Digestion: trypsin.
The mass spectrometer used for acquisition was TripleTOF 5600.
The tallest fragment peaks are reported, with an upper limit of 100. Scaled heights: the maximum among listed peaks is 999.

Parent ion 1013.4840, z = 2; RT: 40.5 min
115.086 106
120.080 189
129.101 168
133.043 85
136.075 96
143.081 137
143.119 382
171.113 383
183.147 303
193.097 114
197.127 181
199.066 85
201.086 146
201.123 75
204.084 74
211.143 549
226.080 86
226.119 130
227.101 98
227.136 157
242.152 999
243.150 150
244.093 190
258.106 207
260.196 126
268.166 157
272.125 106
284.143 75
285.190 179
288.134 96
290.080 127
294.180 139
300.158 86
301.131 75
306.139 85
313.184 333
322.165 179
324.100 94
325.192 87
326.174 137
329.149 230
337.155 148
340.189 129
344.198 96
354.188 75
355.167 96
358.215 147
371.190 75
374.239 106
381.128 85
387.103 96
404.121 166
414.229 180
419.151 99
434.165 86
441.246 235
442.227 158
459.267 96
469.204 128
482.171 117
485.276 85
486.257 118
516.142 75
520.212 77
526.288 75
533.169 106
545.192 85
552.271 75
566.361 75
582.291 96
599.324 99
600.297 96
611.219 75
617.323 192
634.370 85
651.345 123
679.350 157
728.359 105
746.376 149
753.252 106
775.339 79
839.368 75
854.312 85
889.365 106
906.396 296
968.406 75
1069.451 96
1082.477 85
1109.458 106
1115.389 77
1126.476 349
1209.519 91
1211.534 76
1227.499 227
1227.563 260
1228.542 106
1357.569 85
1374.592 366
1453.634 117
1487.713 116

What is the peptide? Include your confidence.
GIAAEPLFTGYC[Carbamidomethyl]ENENKI 99%

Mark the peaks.
y2 (260.20); y3 (374.24); y5 (617.32); y6 (746.38); y7 (906.40); y8 (1069.45); y9 (1126.48); y11 (1374.59); b2 (171.11); b3 (242.15); b4 (313.18); b5 (442.23); y4-H2O (485.28); y4-NH3 (486.26); y5-H2O (599.32); y5-NH3 (600.30); y6-H2O (728.36); y7-NH3 (889.37); y9-NH3 (1109.46); y10-H2O (1209.52); y11-NH3 (1357.57); a2 (143.12); a4 (285.19); internal-AAE (272.13); internal-C[Carbamidomethyl]EN (404.12); internal-FTGY (469.20); internal-TGYC[Carbamidomethyl] (482.17); F immonium (120.08); C(cam) immonium (133.04); Y immonium (136.08)

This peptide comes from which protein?
Beta-hexosaminidase (HEXB, G1SNQ8), residues 515 to 532.

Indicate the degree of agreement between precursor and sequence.
m/z (calc) = 1013.4829; error = +1.0 ppm.

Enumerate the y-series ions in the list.
y2, y3, y5, y6, y7, y8, y9 and y11.

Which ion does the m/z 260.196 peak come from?
Identity of m/z 260.196: y2 - the last 2 residues (KI), charge 1+.